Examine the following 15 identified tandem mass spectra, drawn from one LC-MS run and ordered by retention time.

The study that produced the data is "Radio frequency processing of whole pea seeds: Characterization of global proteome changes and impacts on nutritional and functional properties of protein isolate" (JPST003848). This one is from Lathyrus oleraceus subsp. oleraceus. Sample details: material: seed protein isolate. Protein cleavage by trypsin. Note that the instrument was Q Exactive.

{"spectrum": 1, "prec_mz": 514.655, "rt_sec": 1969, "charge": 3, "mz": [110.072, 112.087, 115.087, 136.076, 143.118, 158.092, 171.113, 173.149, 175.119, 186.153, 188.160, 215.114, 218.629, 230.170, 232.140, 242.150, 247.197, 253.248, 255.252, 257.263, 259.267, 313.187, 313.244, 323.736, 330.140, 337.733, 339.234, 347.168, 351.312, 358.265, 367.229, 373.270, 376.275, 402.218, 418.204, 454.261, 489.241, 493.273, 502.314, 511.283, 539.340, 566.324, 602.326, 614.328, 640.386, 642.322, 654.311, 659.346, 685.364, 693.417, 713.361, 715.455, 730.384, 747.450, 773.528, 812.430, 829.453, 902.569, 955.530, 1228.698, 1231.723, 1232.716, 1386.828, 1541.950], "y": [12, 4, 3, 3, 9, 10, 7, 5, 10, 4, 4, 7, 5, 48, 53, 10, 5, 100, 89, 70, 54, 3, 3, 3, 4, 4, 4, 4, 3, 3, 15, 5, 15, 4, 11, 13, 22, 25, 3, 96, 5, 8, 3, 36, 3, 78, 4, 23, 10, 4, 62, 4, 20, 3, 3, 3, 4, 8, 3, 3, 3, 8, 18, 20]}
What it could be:
* (tmt)-K(tmt)SVETYK(tmt): fairly high
Monoisotopic mass: 1540.9433 Da; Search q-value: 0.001
Peak annotations: Y immonium 136.076, whole tag 230.170, b2^2 337.733, y1-H2O 358.265, y1 376.275, b5^2 502.314, y2 539.340, y3 640.386, b3 773.528, b4 902.569, y6 955.530, p 1541.950
Likely co-fragmented peptide: (tmt)-HSGMAVAGLAADGR/3 at m/z 514.61, with y1 175.119, y2 232.140, y3 347.168, y4 418.204, b2 454.261, y5 489.241, b3 511.283, y6 602.326, b4 642.322, y7 659.346, b5 713.361, y8 730.384, b6 812.430, y9 829.453

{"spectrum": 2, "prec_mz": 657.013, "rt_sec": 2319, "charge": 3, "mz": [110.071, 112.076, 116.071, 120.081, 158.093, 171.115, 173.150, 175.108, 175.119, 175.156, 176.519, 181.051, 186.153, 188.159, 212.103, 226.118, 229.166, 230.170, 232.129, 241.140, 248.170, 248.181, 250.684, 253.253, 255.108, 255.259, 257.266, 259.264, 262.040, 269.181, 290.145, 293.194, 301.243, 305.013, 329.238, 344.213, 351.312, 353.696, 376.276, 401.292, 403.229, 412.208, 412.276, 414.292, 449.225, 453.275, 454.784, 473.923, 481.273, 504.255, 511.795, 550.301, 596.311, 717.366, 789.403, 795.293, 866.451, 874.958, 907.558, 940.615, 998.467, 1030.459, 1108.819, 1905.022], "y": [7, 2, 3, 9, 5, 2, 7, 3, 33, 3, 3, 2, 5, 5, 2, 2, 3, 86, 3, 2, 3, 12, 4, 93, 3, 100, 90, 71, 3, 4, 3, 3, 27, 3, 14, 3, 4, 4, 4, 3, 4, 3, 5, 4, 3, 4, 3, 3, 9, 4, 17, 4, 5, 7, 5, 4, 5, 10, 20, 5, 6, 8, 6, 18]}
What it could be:
* (tmt)-VM(ox)QNNDDK(tmt)FLDR: high
Monoisotopic mass: 1968.0141 Da; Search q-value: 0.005; Organism: Pisum sativum
Peak annotations: F immonium 120.081, y1-NH3 158.093, y1 175.119, whole tag 230.170, y2 290.145, a1 301.243, b1 329.238, y3 403.229, b2-CH4SO 412.276, y6^2 511.795, y4 550.301, y5 907.558, b7-CH4SO 998.467

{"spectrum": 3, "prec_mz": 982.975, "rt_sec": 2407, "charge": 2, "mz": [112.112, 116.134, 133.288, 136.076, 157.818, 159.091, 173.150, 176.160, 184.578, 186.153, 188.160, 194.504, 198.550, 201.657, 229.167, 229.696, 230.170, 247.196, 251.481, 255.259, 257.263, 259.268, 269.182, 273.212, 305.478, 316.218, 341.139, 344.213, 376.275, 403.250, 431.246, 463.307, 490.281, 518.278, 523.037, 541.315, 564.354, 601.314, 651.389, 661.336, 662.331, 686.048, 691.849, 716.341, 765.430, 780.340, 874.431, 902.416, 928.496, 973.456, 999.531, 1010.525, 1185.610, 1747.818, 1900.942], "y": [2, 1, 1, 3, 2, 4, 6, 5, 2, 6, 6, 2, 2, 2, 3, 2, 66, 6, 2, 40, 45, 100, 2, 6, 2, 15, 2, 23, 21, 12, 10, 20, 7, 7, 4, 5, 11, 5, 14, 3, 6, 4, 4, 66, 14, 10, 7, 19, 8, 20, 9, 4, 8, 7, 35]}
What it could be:
* (tmt)-NSSM(ox)DWAYNSTSK(tmt): high
Monoisotopic mass: 1963.9351 Da; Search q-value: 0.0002
Peak annotations: Y immonium 136.076, W immonium 159.091, whole tag 230.170, a1 316.218, b1 344.213, y1 376.275, a2 403.250, b2 431.246, y2 463.307, a3 490.281, b3 518.278, y3 564.354, b4-CH4SO 601.314, y4 651.389, b5-CH4SO 716.341, y5 765.430, b5 780.340, b6-CH4SO 902.416, y6 928.496, b7-CH4SO 973.456, y7 999.531, y8 1185.610

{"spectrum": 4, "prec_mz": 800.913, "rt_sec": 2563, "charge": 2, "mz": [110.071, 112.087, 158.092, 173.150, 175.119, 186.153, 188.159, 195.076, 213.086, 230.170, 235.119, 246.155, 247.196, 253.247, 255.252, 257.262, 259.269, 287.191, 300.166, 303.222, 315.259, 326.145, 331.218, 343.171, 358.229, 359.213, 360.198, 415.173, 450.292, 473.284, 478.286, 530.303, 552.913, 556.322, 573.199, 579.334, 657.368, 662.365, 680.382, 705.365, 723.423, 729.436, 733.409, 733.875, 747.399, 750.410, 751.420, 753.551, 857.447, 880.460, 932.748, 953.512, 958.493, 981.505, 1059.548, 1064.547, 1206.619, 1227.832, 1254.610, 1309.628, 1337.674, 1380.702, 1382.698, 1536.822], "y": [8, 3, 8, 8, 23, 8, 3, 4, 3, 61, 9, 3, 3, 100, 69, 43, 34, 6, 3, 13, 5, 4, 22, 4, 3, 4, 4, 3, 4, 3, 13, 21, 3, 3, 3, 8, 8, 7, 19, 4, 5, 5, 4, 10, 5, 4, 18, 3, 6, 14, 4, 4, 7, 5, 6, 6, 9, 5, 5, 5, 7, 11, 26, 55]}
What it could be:
* (tmt)-TFTTAETM(ox)LNAR: high
Monoisotopic mass: 1599.8129 Da; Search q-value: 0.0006; Organism: Pisum sativum
Peak annotations: R-NH3 immonium 112.087, y1-NH3 158.092, y1 175.119, whole tag 230.170, y2 246.155, a1 303.222, b1 331.218, y3-NH3 343.171, y3 360.198, a2 450.292, y4 473.284, b2 478.286, y5-CH4SO 556.322, b3 579.334, y6-CH4SO 657.368, b4-H2O 662.365, b4 680.382, a5 723.423, b5-H2O 733.409, b5 751.420, y8-CH4SO 857.447, b6 880.460, a7 953.512, y9-CH4SO 958.493, b7 981.505, y10-CH4SO 1059.548, b8-CH4SO 1064.547

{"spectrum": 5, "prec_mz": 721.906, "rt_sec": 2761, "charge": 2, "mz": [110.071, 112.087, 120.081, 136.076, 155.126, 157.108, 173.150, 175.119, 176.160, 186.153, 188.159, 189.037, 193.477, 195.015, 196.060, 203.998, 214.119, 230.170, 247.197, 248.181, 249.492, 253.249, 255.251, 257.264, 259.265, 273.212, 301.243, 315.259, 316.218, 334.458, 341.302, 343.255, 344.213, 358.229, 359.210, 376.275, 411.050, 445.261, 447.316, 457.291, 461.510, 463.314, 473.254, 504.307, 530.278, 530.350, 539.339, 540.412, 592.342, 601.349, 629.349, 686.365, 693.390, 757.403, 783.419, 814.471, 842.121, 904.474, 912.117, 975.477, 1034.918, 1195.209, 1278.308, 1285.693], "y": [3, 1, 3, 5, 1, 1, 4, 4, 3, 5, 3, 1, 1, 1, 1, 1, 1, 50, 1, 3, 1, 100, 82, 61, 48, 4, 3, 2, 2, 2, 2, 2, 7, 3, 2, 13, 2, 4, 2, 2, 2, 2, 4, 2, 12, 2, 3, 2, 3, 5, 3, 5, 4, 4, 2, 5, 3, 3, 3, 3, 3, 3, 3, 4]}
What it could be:
* (tmt)-NEGVGAFYK(tmt): fairly high
Monoisotopic mass: 1441.7971 Da; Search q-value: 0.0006; Organism: Pisum sativum
Peak annotations: F immonium 120.081, Y immonium 136.076, whole tag 230.170, a1 316.218, b1 344.213, y1 376.275, a2 445.261, b2 473.254, b3 530.278, y2 539.339, a4 601.349, b4 629.349, b5 686.365, b6 757.403, y5 814.471, b7 904.474

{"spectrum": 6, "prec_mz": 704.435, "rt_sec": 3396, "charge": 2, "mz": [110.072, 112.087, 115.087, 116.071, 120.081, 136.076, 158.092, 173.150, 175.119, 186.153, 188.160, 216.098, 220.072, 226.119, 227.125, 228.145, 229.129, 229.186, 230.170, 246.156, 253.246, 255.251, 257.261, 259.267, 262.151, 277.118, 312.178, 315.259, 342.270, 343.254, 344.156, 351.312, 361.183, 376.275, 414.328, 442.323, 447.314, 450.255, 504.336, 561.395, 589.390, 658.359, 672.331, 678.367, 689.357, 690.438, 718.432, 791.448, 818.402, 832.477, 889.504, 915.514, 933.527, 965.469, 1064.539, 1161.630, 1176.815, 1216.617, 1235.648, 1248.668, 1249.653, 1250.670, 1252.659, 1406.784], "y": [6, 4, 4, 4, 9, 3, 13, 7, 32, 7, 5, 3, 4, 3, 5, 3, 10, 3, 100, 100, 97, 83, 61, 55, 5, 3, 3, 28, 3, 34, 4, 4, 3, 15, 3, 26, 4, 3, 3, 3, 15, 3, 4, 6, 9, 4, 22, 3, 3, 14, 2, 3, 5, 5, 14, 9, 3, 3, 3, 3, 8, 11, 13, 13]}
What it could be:
* (tmt)-YGVELIGAK(tmt): fairly high
Monoisotopic mass: 1406.8539 Da; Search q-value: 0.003; Organism: Pisum sativum
Peak annotations: Y immonium 136.076, whole tag 230.170, y1 376.275, y2 447.314, b2 450.255, y3 504.336, b4 678.367, b5 791.448
Likely co-fragmented peptide: (tmt)-IVFENTLDAR/2 at m/z 703.90, with y1 175.119, y2 246.156, y3 361.183, b2 442.323, b3 589.390, y6 689.357, b4 718.432, y7 818.402, b5 832.477, b6 933.527, y8 965.469, y9 1064.539, b8 1161.630

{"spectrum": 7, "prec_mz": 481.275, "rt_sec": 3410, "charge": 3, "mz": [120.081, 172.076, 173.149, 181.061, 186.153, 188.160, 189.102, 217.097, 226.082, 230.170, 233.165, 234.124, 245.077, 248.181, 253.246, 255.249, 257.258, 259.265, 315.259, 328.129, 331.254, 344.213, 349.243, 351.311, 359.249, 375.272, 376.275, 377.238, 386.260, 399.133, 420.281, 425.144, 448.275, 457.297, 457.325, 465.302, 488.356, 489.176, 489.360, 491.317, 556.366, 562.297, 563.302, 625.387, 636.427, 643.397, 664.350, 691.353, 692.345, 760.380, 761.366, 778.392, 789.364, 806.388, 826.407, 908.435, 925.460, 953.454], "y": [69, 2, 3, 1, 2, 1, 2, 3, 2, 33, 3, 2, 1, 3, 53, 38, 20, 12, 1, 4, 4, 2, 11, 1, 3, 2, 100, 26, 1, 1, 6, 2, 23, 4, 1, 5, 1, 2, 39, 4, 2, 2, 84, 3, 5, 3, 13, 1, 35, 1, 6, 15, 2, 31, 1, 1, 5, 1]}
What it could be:
* (tmt)-FADENFIK(tmt): high
Monoisotopic mass: 1440.8019 Da; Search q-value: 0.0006
Peak annotations: F immonium 120.081, whole tag 230.170, internal-DE 245.077, a1 349.243, y1-NH3 359.249, y1 376.275, b1 377.238, a2 420.281, b2 448.275, y2 489.360, b3 563.302, y3 636.427, a4 664.350, b4 692.345, a5 778.392, b5-NH3 789.364, b5 806.388, a6 925.460, b6 953.454

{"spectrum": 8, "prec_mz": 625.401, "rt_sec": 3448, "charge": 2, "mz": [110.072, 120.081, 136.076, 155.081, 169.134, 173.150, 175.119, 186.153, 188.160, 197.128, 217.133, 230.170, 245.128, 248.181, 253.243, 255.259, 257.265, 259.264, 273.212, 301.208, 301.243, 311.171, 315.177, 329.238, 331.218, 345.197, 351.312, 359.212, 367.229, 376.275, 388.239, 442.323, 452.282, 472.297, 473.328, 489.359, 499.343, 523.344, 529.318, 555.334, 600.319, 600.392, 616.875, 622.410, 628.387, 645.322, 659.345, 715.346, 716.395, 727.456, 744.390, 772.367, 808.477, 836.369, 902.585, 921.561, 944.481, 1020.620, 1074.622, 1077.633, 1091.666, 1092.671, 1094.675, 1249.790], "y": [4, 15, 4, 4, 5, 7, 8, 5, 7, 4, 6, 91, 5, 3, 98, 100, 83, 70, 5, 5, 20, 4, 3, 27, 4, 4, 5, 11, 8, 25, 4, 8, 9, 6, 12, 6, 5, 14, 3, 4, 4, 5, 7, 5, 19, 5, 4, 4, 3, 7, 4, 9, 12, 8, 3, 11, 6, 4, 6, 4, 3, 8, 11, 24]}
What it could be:
* (tmt)-VIGEVFK(tmt): high
Monoisotopic mass: 1248.7848 Da; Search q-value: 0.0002; Organism: Pisum sativum
Peak annotations: F immonium 120.081, whole tag 230.170, a1 301.243, b1 329.238, y4-H2O^2 367.229, y1 376.275, b2 442.323, y6-H2O^2 452.282, b3 499.343, y2 523.344, a4 600.392, y3 622.410, b4 628.387, b5 727.456, y5 808.477, y6 921.561, p 1249.790

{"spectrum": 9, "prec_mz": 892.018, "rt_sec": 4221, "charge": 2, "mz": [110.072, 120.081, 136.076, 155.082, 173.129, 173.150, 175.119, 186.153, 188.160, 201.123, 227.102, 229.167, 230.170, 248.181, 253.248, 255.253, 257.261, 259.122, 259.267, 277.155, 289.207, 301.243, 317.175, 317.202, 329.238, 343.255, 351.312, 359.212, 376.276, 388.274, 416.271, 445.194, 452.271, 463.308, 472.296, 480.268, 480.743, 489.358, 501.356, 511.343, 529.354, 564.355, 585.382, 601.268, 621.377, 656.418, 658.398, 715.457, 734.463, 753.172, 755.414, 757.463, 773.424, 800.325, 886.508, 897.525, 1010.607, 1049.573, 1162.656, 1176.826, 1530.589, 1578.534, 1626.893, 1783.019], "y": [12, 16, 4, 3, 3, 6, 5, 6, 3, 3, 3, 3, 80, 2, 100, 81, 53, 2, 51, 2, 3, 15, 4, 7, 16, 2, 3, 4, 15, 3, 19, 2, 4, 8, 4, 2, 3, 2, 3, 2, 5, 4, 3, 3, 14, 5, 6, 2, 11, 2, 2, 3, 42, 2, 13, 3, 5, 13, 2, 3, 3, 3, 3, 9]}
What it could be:
* (tmt)-VSLEDLYLGTSK(tmt): high
Monoisotopic mass: 1782.0181 Da; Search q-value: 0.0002
Peak annotations: Y immonium 136.076, whole tag 230.170, a1 301.243, b1 329.238, y1 376.276, a2 388.274, b2 416.271, internal-SLED 445.194, y2 463.308, a3 501.356, b3-H2O 511.343, b3 529.354, y3 564.355, y4 621.377, b4 658.398, y5 734.463, b5-H2O 755.414, b5 773.424, b6 886.508, y6 897.525, y7 1010.607, b7 1049.573, b8 1162.656, p 1783.019

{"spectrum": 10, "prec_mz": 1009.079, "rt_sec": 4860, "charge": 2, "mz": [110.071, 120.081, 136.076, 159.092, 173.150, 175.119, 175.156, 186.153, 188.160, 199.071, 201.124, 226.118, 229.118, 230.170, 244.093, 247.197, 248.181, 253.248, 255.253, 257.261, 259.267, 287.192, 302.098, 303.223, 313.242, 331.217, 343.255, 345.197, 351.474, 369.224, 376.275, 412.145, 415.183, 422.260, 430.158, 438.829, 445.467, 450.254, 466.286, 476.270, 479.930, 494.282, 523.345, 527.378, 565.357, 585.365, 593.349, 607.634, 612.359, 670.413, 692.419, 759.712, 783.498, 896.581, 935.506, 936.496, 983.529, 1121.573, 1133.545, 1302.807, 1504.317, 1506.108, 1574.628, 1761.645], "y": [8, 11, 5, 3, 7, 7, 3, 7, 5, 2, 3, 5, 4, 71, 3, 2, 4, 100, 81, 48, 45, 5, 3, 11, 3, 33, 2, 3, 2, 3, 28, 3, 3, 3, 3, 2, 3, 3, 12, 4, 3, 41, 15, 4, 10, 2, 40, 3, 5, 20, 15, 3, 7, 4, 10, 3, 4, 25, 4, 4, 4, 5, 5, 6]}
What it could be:
* (tmt)-TYVVQDADIIFFK(tmt): high
Monoisotopic mass: 2016.1338 Da; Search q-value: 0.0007; Organism: Pisum sativum
Peak annotations: F immonium 120.081, Y immonium 136.076, whole tag 230.170, internal-DAD 302.098, a1 303.223, b1 331.217, y1 376.275, internal-DADI 415.183, internal-QDAD 430.158, a2 466.286, b2-H2O 476.270, b2 494.282, y2 523.345, a3 565.357, b3 593.349, y3 670.413, b4 692.419, y4 783.498, y5 896.581, b6 935.506, b8 1121.573

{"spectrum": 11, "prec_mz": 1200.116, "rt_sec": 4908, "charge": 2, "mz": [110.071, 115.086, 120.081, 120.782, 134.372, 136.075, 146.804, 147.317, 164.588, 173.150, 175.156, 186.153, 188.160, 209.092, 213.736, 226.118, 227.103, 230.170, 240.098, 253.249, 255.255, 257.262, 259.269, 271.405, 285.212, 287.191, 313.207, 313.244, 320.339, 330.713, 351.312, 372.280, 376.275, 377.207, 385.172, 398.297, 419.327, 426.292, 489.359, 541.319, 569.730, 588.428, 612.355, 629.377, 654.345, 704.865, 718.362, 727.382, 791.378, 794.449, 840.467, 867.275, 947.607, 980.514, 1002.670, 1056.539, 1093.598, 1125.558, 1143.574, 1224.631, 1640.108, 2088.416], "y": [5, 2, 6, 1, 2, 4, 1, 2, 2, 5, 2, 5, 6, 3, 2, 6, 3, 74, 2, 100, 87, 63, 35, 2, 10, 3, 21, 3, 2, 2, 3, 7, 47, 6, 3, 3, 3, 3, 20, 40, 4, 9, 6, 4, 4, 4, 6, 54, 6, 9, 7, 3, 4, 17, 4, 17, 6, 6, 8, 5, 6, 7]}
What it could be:
* [+229.1629]-M[+15.9949]LDADITDSVIGEGC[+45.9877]VIK[+229.1629]: fairly high
Peak annotations: whole tag 230.170, y1 376.275, b1 377.207, b2-CH4SO 426.292, y2 489.359, b3-CH4SO 541.319, y3 588.428, b4-CH4SO 612.355, b5-CH4SO 727.382, b5 791.378, y5 794.449, b6-CH4SO 840.467, y7 980.514, b8-CH4SO 1056.539, y8 1093.598, b9-CH4SO 1143.574

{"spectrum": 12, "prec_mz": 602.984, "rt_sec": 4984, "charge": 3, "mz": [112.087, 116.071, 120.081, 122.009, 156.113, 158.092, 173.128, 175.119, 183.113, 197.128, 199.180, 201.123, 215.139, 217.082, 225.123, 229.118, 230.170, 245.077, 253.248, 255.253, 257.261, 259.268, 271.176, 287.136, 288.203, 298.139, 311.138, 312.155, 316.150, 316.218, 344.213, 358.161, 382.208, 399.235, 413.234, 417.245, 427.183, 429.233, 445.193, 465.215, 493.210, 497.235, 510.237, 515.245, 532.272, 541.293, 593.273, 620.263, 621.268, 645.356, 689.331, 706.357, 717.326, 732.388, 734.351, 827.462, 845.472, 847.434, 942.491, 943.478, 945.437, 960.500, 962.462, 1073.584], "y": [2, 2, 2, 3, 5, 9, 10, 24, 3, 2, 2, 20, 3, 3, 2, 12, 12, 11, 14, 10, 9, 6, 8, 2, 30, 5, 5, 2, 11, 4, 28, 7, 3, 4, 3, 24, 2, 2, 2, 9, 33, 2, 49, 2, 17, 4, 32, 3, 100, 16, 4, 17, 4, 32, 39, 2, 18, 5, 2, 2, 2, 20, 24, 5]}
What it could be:
* [+229.1629]-NC[+45.9877]QLLDLSLDELR: fairly high
Organism: Pisum sativum
Peak annotations: R-NH3 immonium 112.087, y1-NH3 158.092, internal-LS-CO 173.128, y1 175.119, internal-LS-H2O 183.113, internal-LS 201.123, internal-DE-CO 217.082, internal-LD 229.118, whole tag 230.170, internal-DE 245.077, y2-NH3 271.176, y2 288.203, internal-DLS-H2O 298.139, internal-DLS 316.150, a1 316.218, b1 344.213, internal-LDE 358.161, y3-H2O 399.235, y3 417.245, internal-LDLS 429.233, internal-SLDE 445.193, a2 465.215, b2 493.210, y4-NH3 515.245, y4 532.272, a3 593.273, b3 621.268, y5 645.356, a4 706.357, b4-NH3 717.326, y6 732.388, b4 734.351, y7-H2O 827.462, y7 845.472, b5 847.434, y8-H2O 942.491, y8-NH3 943.478, b6-NH3 945.437, y8 960.500, b6 962.462, y9 1073.584

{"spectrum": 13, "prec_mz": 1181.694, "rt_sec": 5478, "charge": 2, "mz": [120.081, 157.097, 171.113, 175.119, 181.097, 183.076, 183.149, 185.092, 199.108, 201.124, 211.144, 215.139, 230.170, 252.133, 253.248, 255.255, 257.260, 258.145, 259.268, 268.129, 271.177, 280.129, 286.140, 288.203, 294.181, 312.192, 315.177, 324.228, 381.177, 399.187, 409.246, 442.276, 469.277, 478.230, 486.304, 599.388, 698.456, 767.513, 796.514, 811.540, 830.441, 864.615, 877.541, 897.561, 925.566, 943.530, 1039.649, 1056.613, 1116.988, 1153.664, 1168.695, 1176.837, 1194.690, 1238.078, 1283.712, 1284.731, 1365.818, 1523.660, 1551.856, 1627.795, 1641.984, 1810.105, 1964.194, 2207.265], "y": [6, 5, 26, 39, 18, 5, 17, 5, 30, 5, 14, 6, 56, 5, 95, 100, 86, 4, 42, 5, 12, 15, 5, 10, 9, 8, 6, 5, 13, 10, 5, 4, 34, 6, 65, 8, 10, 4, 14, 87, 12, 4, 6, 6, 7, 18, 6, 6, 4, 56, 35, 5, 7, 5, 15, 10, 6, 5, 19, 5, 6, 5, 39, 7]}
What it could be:
* (ac)-ASPTPLLK(tmt)DELDIVIPTIR: high
Monoisotopic mass: 2361.3722 Da; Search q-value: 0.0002; Organism: Pisum sativum
Peak annotations: y1 175.119, b2-H2O 183.076, whole tag 230.170, internal-SPT-H2O 268.129, y2-NH3 271.177, b3-H2O 280.129, internal-SPT 286.140, y2 288.203, internal-TPL-H2O 294.181, internal-TPL 312.192, internal-PLL 324.228, b4-H2O 381.177, b4 399.187, internal-PTPL 409.246, y4-NH3 469.277, b5-H2O 478.230, y4 486.304, y5 599.388, y6 698.456, internal-PLLK(tmt)D 796.514, y7 811.540, y13^2 877.541, y14-NH3^2 925.566, y9 1039.649, y10 1168.695, b9 1194.690, y11 1283.712, b12 1551.856, y15 1964.194

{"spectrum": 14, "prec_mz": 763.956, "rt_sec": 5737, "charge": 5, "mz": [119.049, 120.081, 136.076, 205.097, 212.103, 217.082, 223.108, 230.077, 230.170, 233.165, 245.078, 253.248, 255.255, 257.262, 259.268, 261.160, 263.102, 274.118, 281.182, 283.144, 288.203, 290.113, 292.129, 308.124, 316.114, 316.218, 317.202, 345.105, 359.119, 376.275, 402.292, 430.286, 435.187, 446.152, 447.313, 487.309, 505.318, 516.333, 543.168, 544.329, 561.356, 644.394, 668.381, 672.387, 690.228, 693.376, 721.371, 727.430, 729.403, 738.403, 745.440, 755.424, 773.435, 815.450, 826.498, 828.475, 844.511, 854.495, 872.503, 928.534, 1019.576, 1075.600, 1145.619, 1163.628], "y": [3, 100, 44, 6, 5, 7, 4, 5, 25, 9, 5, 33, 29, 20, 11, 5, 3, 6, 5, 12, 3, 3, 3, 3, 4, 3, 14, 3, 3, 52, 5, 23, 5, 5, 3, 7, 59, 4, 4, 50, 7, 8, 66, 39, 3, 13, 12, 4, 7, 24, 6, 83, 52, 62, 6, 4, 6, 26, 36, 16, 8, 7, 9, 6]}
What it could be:
* [+229.1629]-SLNQTVFGSYGVDC[+45.9877]SFDTDNDEAFIFYEK[+229.1629]: fairly high
Organism: Pisum sativum
Peak annotations: F immonium 120.081, Y immonium 136.076, internal-FG 205.097, internal-DT 217.082, internal-DN 230.077, whole tag 230.170, internal-FI-CO 233.165, internal-DE 245.078, internal-FI 261.160, internal-FD 263.102, internal-FGS-H2O 274.118, internal-GSY-H2O 290.113, internal-FGS 292.129, internal-GSY 308.124, internal-DEA 316.114, b1 317.202, internal-DND 345.105, internal-NDE 359.119, y1 376.275, a2 402.292, b2 430.286, internal-YGVD 435.187, internal-DTDN 446.152, y2-H2O 487.309, y2 505.318, a3 516.333, b3 544.329, a4 644.394, y3 668.381, b4 672.387, a5 745.440, b5-H2O 755.424, b5 773.435, y4 815.450, a6 844.511, b6-H2O 854.495, b6 872.503, y5 928.534, b7 1019.576, y6 1075.600, b9-H2O 1145.619, b9 1163.628

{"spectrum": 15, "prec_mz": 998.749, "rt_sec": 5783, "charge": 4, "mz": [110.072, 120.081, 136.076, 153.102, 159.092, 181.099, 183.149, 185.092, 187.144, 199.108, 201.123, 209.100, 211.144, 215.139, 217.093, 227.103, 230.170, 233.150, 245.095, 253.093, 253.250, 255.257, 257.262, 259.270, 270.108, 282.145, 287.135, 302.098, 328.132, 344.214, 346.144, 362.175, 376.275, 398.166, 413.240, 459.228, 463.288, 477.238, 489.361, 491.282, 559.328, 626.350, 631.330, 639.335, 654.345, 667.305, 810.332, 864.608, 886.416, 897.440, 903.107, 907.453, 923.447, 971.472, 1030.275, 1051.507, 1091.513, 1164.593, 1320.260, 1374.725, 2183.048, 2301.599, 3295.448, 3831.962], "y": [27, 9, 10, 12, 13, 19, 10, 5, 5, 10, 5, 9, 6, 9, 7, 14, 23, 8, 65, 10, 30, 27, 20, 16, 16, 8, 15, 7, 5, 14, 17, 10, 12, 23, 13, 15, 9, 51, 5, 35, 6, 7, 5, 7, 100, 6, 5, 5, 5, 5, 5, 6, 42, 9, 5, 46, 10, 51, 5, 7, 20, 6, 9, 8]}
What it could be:
* (tmt)-NFYPGDQLPIWHDELEAHDSLLDIIGAPEPM(ox)TI: fairly high
Monoisotopic mass: 3990.9553 Da; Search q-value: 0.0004; Organism: Pisum sativum
Peak annotations: H immonium 110.072, F immonium 120.081, Y immonium 136.076, W immonium 159.092, internal-LP-CO 183.149, internal-PE-CO 199.108, internal-SL 201.123, internal-LP 211.144, y2-H2O 215.139, internal-PE 227.103, whole tag 230.170, y2 233.150, internal-PM(ox) 245.095, internal-HD 253.093, internal-PGD 270.108, internal-PM(ox)T-H2O 328.132, b1 344.214, internal-PM(ox)T 346.144, y3-H2O 362.175, internal-PGDQ 398.166, y4-CH4SO 413.240, y4-H2O 459.228, a2 463.288, y4 477.238, b2 491.282, a3 626.350, y6-CH4SO 639.335, b3 654.345, b21^3 903.107, b6 923.447, b14^2 971.472, b7 1051.507, b8 1164.593, b10 1374.725